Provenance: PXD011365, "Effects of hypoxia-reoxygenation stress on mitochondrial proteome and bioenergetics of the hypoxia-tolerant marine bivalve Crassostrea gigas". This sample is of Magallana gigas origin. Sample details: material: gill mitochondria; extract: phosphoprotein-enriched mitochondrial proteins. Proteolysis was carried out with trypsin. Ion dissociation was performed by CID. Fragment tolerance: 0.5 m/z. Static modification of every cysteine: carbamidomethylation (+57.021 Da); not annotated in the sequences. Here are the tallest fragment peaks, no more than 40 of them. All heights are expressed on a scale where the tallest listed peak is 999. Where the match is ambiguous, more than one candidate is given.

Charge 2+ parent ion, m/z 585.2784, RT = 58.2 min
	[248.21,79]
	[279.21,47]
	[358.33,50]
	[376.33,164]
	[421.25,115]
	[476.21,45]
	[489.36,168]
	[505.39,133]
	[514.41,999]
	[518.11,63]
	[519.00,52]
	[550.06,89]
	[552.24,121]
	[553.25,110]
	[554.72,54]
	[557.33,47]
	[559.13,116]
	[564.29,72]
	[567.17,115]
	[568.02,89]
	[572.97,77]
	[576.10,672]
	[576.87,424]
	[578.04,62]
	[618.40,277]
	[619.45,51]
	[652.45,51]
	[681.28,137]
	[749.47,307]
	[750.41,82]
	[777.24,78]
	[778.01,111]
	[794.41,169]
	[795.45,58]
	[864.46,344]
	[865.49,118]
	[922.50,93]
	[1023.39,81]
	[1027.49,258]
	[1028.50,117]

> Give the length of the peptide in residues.
10 residues in total.

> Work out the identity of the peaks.
248.21 y2 +TK | 376.33 y3 +Q | 489.36 y4 +I | 618.40 y5 +E | 749.47 y6 +M | 864.46 y7 +D | 1027.49 y8 +Y | 514.41 y8^2+ | 550.06 y9^2+ +A | 421.25 b4 | 552.24 b5 +M | 681.28 b6 +E | 794.41 b7 +I | 922.50 b8 +Q | 1023.39 b9 +T | 358.33 y3-H2O | 505.39 y8-H2O^2+ | 576.10 p-H2O^2+ | 619.45 y5 iso1 | 750.41 y6 iso1 | 795.45 b7 iso1 | 865.49 y7 iso1 | 1028.50 y8 iso1

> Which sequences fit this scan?
AAYDMEIQTK
Probability correct: 99%
Alternatives: none

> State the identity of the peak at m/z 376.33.
mz=376.33; ion=y3; description=the last 3 residues (QTK), charge 1+

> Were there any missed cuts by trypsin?
No, none.